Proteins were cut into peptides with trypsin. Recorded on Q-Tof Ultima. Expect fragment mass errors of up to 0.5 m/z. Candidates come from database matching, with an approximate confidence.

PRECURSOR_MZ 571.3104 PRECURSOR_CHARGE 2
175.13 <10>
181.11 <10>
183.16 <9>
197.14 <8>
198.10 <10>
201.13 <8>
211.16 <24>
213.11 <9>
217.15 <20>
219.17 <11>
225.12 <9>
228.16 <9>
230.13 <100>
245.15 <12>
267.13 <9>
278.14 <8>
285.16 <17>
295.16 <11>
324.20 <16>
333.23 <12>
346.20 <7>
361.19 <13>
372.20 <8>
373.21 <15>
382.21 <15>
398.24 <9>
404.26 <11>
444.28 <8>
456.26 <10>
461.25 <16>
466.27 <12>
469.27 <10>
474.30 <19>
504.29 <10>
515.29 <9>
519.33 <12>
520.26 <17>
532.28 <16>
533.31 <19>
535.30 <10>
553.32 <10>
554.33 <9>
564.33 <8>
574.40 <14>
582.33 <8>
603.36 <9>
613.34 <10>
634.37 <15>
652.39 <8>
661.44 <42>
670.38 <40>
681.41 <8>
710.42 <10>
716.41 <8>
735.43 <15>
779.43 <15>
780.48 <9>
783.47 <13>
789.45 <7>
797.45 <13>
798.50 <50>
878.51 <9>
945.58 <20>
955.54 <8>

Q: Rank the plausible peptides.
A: VPFHSLQSVK
Certainty: 0.99
Competing matches: none found

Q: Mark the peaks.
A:
m/z 197.14: b2
m/z 333.23: y3
m/z 444.28: y4-NH3
m/z 461.25: y4
m/z 574.40: y5
m/z 661.44: y6
m/z 681.41: b6
m/z 798.50: y7
m/z 878.51: b8-H2O
m/z 945.58: y8

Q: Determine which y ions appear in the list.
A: y3, y4, y5, y6, y7 and y8.

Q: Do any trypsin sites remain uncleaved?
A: No site was missed.

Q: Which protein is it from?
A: Carboxypeptidase A1 (CPA1, A0A671V027), residues 101 to 110.